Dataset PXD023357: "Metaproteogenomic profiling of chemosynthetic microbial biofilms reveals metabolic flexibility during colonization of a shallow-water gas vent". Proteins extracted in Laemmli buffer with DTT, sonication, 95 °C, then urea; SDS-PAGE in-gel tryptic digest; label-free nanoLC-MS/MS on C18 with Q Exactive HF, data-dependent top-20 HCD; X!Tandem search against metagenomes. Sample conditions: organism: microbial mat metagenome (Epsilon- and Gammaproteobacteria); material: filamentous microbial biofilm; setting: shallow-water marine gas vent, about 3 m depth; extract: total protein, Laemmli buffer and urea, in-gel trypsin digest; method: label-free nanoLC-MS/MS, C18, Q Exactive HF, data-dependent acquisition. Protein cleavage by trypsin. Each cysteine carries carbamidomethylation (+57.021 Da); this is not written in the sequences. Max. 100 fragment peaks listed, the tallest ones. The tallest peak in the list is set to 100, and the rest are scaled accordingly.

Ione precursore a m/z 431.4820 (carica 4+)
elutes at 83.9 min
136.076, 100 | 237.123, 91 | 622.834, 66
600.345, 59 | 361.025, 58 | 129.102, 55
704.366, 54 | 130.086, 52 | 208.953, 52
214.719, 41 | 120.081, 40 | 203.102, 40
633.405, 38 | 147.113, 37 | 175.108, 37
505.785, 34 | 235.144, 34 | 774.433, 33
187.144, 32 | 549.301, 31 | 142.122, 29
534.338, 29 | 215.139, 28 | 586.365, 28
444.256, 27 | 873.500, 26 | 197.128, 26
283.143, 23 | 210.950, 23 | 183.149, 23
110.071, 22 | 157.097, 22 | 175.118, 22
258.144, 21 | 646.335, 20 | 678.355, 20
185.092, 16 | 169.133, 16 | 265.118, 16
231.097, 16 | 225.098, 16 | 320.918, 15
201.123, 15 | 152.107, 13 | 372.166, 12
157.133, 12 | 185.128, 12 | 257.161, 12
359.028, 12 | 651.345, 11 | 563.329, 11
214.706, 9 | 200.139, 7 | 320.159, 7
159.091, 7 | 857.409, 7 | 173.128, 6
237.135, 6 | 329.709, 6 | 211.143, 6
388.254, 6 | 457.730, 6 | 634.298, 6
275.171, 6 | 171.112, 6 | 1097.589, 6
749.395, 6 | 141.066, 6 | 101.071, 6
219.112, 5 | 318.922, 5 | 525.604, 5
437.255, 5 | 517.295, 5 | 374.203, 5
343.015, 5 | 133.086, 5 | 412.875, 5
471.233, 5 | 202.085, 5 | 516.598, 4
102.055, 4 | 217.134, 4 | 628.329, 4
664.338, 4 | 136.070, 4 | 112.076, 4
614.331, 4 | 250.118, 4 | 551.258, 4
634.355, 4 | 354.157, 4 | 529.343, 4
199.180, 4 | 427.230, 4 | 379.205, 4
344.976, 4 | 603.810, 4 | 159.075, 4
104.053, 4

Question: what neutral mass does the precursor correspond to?
M = (m/z − 1.00728) × 4 = 1721.899 Da.

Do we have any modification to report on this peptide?
No, nothing to report.

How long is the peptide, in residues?
Number of residues: 14.

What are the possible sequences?
LTTYFSHVKEELQK (confidence 99%)

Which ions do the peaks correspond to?
136.076 (imm(Y)), 622.834 (y10++), 129.102 (y1-H2O), 704.366 (y11++), 130.086 (y1-NH3), 120.081 (imm(F)), 147.113 (y1), 505.785 (y8++), 774.433 (y6), 187.144 (a2), 549.301 (y9++), 215.139 (b2), 873.500 (y7), 197.128 (b2-H2O), 110.071 (imm(H)), 258.144 (y2-NH3), 646.335 (y5), 372.166 (internal FSH), 257.161 (y2-H2O), 388.254 (y3), 275.171 (y2), 1097.589 (y9), 101.071 (imm(Q)), 437.255 (y7++), 517.295 (y4), 471.233 (internal FSHV), 102.055 (imm(E)), 628.329 (y5-H2O), 354.157 (internal FSH-H2O), 379.205 (y6-NH3++), 603.810 (b10++)

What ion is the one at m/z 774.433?
m/z 774.433 is due to y6, that is, the last 6 residues (KEELQK), charge 1+.

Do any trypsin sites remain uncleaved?
1; cleavage was missed after K9.

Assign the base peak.
The m/z 136.076 peak is imm(Y), meaning the immonium ion of tyrosine.